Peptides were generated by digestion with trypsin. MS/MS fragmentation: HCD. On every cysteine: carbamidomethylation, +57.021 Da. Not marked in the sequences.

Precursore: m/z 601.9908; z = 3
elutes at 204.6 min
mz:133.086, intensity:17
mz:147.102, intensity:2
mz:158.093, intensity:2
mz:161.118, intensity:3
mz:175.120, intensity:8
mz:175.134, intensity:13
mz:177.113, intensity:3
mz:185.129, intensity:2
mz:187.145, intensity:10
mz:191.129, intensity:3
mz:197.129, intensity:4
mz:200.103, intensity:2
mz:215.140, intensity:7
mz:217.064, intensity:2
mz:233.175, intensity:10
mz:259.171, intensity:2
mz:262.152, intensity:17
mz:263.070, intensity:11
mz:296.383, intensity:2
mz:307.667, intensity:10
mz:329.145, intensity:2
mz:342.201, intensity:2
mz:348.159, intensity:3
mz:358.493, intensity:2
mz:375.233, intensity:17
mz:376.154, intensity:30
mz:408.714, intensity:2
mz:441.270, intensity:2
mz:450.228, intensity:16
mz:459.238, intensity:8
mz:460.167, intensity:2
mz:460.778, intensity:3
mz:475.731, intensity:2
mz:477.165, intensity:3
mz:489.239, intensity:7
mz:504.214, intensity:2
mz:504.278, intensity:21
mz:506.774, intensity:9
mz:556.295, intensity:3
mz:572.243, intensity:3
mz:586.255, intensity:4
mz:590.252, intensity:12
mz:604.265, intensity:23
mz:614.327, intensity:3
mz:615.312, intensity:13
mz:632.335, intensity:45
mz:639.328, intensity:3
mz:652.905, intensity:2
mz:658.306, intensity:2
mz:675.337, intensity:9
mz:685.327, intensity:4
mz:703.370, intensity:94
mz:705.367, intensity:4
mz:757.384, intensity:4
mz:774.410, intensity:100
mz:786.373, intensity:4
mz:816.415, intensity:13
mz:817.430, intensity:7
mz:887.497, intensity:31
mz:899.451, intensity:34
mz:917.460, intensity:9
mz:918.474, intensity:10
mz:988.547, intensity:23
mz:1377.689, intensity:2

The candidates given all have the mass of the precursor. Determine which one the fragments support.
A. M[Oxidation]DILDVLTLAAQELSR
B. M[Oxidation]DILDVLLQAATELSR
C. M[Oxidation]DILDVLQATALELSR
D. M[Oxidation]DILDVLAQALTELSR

A (M[Oxidation]DILDVLTLAAQELSR). For the b and y ions, the match counts are 15 for A, 10 for B, 10 for C and 10 for D.

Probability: 99%
What each peak is:
- 774.410: y7
- 703.370: y6
- 632.335: y5
- 899.451: b8-H2O
- 887.497: y8
- 376.154: b3
- 988.547: y9
- 604.265: b5
- 504.278: y4
- 262.152: y2
- 375.233: y3
- 816.415: b7
- 615.312: y5-NH3
- 263.070: b2
- 187.145: int LT-CO
- 307.667: y5-H2O^2
- 917.460: b8
- 175.120: y1
- 489.239: b4
- 215.140: int LT
- 757.384: y7-NH3
- 586.255: b5-H2O
- 197.129: int LT-H2O
- 685.327: b6-H2O
- 614.327: y5-H2O
- 348.159: a3
- 329.145: int AQE
- 441.270: int ILDV
- 342.201: int DIL
- 185.129: int LA
- 200.103: int AQ
- 158.093: y1-NH3